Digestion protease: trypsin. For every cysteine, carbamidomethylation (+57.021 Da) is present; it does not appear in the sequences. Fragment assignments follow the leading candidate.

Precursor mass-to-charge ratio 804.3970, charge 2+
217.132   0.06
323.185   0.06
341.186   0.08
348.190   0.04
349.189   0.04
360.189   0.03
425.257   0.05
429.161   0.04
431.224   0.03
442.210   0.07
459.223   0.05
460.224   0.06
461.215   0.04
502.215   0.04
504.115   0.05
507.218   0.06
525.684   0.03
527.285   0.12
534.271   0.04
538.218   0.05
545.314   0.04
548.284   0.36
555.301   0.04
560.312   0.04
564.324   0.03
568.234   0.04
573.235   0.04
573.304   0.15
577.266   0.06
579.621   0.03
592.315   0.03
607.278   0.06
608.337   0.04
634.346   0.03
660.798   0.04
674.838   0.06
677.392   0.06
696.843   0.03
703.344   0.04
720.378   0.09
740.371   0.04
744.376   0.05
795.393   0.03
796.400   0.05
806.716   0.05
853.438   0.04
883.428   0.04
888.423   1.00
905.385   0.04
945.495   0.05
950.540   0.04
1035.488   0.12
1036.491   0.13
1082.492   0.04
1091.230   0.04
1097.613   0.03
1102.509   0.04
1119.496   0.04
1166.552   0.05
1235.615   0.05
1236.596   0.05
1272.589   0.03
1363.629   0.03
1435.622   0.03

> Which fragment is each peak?
548.284 -> y4, 888.423 -> y7, 1035.488 -> y8, 1235.615 -> y10, 460.224 -> b4, 573.304 -> b5, 720.378 -> b6, 945.495 -> b8, 442.210 -> b4-H2O, 555.301 -> b5-H2O, 703.344 -> b6-NH3, 545.314 -> a5, 795.393 -> prec-H2O++, 348.190 -> int. SLF, 1036.491 -> y8 M+1

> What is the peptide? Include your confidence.
MIQSLFPQDPEFR, 99%

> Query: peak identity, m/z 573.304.
m/z 573.304, ion b5, the first 5 residues (MIQSL), charge 1+.

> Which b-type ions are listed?
b4, b5, b6 and b8.

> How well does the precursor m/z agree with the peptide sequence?
The m/z calculates to 804.3980, so the error is -1.2 ppm.